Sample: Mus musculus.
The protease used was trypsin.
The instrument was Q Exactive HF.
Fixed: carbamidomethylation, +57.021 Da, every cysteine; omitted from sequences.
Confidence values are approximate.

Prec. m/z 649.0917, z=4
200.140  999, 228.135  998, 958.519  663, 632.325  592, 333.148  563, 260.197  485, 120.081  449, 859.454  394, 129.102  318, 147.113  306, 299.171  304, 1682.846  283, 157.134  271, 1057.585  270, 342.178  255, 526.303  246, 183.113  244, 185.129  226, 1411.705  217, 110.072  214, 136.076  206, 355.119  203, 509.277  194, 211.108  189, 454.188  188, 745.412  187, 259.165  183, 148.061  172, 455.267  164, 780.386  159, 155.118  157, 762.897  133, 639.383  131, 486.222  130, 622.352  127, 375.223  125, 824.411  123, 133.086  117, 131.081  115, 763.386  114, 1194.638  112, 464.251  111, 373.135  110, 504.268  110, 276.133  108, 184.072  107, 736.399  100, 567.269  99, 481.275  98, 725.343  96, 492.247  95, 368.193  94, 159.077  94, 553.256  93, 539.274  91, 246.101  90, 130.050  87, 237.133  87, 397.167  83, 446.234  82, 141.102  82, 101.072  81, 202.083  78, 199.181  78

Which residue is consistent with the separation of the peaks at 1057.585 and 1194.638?
Measured gap 137.053 versus residue mass 137.059: a match to histidine (H).

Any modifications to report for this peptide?
Negative.

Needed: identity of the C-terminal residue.
Lysine, K.

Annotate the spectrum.
110.072: imm(H), 129.102: y1-18, 131.081: internal SA-28, 147.113: y1, 157.134: internal LA-28, 159.077: internal SA, 184.072: internal NS-18, 185.129: internal LA, 200.140: a2, 202.083: internal NS, 211.108: b2-17, 228.135: b2, 237.133: internal HV, 260.197: y2, 299.171: internal NLA, 342.178: b3, 355.119: internal GCH, 373.135: internal GAED, 375.223: y3, 397.167: internal CHV, 454.188: internal GCHV, 455.267: b4, 504.268: y4, 509.277: b5-17, 526.303: b5, 622.352: b6-17, 632.325: y6, 639.383: b6, 736.399: b7-17, 745.412: y7, 762.897: y14^2+, 859.454: y8, 958.519: y9, 1057.585: y10, 1194.638: y11, 1411.705: y13, 1682.846: y16

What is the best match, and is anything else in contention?
NLNLALNSASAIGCHVVNIGAEDLK (almost certain)

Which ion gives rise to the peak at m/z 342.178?
Peak at m/z 342.178, assigned b3: the first 3 residues (NLN), charge 1+.

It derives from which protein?
Plastin-2 (Lcp1, Q61233), residues 193 to 217.

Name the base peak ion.
mz=200.140; ion=a2; description=the first 2 residues (NL), charge 1+, minus CO